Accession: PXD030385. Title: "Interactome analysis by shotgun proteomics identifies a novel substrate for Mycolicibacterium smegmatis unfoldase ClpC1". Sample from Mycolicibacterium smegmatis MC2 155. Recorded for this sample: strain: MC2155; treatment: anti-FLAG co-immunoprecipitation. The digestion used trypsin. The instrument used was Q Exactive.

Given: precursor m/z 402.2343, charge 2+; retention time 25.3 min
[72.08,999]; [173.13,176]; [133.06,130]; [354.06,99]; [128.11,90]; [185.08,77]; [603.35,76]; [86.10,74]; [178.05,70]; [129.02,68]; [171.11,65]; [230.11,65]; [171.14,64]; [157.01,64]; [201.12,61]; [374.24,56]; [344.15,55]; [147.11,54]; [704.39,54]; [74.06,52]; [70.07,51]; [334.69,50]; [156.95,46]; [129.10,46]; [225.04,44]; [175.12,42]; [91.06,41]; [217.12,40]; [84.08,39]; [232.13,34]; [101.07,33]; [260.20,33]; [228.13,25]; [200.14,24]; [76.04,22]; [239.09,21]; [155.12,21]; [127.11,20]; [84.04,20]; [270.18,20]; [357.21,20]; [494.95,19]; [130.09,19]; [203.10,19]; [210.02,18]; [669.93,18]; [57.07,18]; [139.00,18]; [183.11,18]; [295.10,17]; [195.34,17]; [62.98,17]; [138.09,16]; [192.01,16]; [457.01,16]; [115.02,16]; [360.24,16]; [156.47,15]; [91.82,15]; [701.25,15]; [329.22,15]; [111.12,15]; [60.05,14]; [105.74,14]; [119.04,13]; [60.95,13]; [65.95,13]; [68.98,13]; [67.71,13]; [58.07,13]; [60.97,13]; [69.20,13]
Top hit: VTTQNLK
ID confidence: good, 95%
Other candidates: n/a
Modifications: none
Elemental formula: C34H62N10O12
Bonds covered: 5 of 6
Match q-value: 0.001
Organism: Mycolicibacterium smegmatis
Observed mass: 802.454 Da
Marked peaks:
72.08 V immonium
74.06 T immonium
84.04 Q-NH3 immonium
84.08 K-NH3 immonium
86.10 L/I immonium
101.07 Q immonium
129.10 y1-H2O
130.09 y1-NH3
147.11 y1
173.13 a2
183.11 b2-H2O
200.14 internal-NL-CO
201.12 b2
203.10 internal-TT
228.13 internal-NL
230.11 internal-TQ
260.20 y2
344.15 internal-TQN
357.21 y3-NH3
374.24 y3
603.35 y5
704.39 y6